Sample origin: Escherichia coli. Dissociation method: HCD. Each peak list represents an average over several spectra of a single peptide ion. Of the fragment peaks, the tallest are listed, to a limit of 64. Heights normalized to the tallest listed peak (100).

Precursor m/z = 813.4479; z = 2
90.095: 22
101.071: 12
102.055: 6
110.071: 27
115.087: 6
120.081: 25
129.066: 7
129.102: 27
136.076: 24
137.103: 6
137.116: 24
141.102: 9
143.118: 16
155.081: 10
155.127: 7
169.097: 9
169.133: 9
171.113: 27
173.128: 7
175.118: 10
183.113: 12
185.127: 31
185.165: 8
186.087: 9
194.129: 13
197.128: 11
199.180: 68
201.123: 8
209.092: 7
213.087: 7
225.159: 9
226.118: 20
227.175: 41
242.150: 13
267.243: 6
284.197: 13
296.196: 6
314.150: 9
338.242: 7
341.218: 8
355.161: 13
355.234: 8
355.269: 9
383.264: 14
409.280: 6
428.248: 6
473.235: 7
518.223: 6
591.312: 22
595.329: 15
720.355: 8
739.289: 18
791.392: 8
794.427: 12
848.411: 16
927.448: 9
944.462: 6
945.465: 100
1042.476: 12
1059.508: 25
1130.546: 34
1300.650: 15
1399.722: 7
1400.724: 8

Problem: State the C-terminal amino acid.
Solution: R = arginine.

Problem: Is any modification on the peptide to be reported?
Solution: Yes. Reportable: a heavy SILAC label on R16.

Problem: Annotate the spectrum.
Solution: 185.127 y1 +R[+10.0083], 428.248 y4 +AAT, 591.312 y5 +Y, 720.355 y6 +E, 791.392 y7 +A, 848.411 y8 +G, 945.465 y9 +P, 473.235 y9++, 1059.508 y10 +N, 1130.546 y11 +A, 1300.650 y13 +GL, 1399.722 y14 +V, 227.175 b2 +LI, 383.264 b4 +VG, 927.448 y9-H2O, 1042.476 y10-NH3, 199.180 a2, 355.269 a4, 101.071 internal-GA-CO, 129.066 internal-GA, 143.118 internal-GL-CO, 155.081 internal-PG, 171.113 internal-GL, 186.087 internal-AN, 226.118 internal-PGA, 242.150 internal-GLA, 341.218 internal-VGLA, 355.161 internal-PGAE, 518.223 internal-PGAEY, 102.055 imm E, 136.076 imm Y, 1400.724 y14 13C

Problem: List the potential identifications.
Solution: {"LIVGLANPGAEYAATR[+10.0083]": 0.99}

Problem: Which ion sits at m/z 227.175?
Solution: Peak m/z 227.175 -> b2: the first 2 residues (LI), charge 1+.

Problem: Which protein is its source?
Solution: Peptidyl-tRNA hydrolase (pth, P0A7D1), residues 5 to 20.